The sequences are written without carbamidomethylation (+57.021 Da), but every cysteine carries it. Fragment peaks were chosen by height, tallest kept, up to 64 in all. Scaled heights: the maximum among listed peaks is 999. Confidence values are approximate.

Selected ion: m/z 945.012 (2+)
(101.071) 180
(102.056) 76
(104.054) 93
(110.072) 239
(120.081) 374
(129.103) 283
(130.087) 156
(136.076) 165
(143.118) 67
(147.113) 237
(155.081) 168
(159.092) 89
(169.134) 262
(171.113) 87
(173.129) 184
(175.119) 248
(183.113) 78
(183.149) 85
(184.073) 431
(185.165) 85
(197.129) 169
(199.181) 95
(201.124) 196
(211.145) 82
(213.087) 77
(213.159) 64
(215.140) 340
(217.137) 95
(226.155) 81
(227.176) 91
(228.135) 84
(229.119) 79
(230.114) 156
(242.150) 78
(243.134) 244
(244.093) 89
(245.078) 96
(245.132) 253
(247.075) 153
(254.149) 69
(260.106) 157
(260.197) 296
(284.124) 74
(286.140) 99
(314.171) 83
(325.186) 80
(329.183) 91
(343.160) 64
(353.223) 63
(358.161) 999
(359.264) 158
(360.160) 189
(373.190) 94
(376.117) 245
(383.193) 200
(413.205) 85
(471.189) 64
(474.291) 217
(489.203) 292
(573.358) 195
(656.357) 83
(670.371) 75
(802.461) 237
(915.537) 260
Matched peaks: y1 +K = 147.113, y2 +L = 260.197, y3 +V = 359.264, y4 +D = 474.291, y5 +V = 573.358, y7 +TQ = 802.461, y8 +L = 915.537, b2 +IE = 243.134, b3 +D = 358.161, b4 +M = 489.203, y1-H2O = 129.103, y1-NH3 = 130.087, b4-H2O = 471.189, a2 = 215.140, int VDV = 314.171, int TQV = 329.183, int QVD = 343.160, int DML = 360.160, int LMQ = 373.190, int EDM = 376.117, Q immonium = 101.071, E immonium = 102.056, M immonium = 104.054
ID: IEDMLMQLLTQVDVLK
Certainty: 99%
Next best: -
Mods: none; Explained intensity: 48%; Bond coverage: 10 of 15; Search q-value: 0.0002; Protein: Dim2-associated protein 1 (dap-1, V5IMT0); Position in protein: 1248-1263; Organism: Neurospora crassa; Neutral mass: 1888.009 Da; Order taken from the database: I1-E2, L5-L8, T10-Q11

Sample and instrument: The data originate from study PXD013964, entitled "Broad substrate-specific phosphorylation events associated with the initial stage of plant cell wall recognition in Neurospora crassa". Sample species: Neurospora crassa. Experimental condition: strain: FGSC 2489; genotype: wild type; medium: Vogel's salts, pre-grown on 2% sucrose; treatment: D-galacturonic acid + L-rhamnose; dose: 1 mM each; time: 2 minute. Protease for the digest: trypsin. Tandem mass spectra were obtained on Q Exactive.